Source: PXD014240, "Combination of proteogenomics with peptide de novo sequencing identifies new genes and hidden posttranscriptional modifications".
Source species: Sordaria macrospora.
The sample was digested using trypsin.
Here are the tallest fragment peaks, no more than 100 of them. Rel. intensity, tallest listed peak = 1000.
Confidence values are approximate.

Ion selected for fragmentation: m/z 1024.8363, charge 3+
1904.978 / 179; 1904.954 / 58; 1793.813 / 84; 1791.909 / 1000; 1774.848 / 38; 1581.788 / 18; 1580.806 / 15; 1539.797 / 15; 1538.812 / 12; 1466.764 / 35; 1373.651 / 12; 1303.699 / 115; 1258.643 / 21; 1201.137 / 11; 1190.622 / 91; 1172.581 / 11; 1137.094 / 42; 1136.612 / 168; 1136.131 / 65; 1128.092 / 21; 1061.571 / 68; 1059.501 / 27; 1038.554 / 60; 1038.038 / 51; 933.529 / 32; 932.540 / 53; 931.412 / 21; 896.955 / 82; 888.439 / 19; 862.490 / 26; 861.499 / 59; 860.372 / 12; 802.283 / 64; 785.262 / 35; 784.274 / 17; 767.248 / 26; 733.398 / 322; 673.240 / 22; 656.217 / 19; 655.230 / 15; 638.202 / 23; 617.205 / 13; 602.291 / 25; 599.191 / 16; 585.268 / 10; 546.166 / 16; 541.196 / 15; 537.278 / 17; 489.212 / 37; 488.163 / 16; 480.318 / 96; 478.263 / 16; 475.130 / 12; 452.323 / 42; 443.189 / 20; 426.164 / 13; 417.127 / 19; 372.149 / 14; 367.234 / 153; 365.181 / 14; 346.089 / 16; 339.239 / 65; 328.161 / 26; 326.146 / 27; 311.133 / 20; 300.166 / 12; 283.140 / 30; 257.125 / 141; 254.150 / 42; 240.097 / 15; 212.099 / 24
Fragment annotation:
537.278  y4
733.398  y6
861.499  y7
932.540  y8
1061.571  y9
1190.622  y10
1303.699  y11
1466.764  y12
1580.806  y13
1791.909  y15
1904.978  y16
1038.038  y18++
257.125  b3
328.161  b4
443.189  b5
673.240  b7
802.283  b8
1774.848  y15-NH3
240.097  b3-NH3
311.133  b4-NH3
426.164  b5-NH3
541.196  b6-NH3
655.230  b7-H2O
656.217  b7-NH3
784.274  b8-H2O
785.262  b8-NH3
300.166  a4
254.150  internal-PVG
326.146  internal-PNN
346.089  internal-DDD
367.234  internal-PVGL
372.149  internal-NAAD
417.127  internal-ADDD
475.130  internal-DDDE
480.318  internal-PVGLI
489.212  internal-PNNY
602.291  internal-PNNYI
Leading candidate: ANAADDDEPVGLIPNNYIEEAKPVQYAR (0.99)
Modified residues: none | Calculated mass: 3071.4836 Da | Precursor error: +1.1 ppm | Cleavages seen: 17 of 27 | From protein: Actin cytoskeleton-regulatory complex protein SLA1 (SMACR_00471, A0A8S9A407) | Protein positions: 47-74 | Order taken from the database: A1-A3, P9-V10, G11-L12, P14-N15, P23-V24, Q25-R28